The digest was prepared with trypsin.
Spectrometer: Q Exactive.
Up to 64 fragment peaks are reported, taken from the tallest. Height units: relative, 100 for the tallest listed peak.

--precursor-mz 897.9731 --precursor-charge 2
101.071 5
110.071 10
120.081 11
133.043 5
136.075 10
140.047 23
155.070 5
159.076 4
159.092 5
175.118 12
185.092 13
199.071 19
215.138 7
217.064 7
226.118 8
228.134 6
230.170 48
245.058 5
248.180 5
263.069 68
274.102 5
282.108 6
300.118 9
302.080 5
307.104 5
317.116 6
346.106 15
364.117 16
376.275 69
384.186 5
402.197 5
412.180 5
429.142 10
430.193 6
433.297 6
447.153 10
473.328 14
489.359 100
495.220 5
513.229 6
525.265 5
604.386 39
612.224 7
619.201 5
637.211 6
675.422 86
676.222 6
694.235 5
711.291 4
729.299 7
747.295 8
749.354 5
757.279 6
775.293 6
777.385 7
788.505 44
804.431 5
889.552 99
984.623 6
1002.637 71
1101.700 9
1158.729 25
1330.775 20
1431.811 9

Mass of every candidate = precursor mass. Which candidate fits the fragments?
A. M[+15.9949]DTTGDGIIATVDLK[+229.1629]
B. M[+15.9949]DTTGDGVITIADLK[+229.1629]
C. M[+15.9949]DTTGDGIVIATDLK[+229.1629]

Result: B, M[+15.9949]DTTGDGVITIADLK[+229.1629]. Matched b and y ions stand at 11 for A, 15 for B and 12 for C.

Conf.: 99%
Marked peaks: 489.359 = y2, 889.552 = y6, 675.422 = y4, 1002.637 = y7, 376.275 = y1, 263.069 = b2, 230.170 = cleaved tag, 788.505 = y5, 604.386 = y3, 1158.729 = y9, 1330.775 = y11, 199.071 = b2-CH4SO, 364.117 = b3, 346.106 = b3-H2O, 447.153 = b4-H2O, 300.118 = b3-CH4SO, 1431.811 = y12, 1101.700 = y8, 729.299 = b8-CH4SO, 215.138 = internal IT, 637.211 = b6, 984.623 = y7-H2O, 676.222 = b7-H2O, 775.293 = b8-H2O, 274.102 = internal TGD, 694.235 = b7, 245.058 = b2-H2O, 619.201 = b6-H2O, 159.076 = internal TG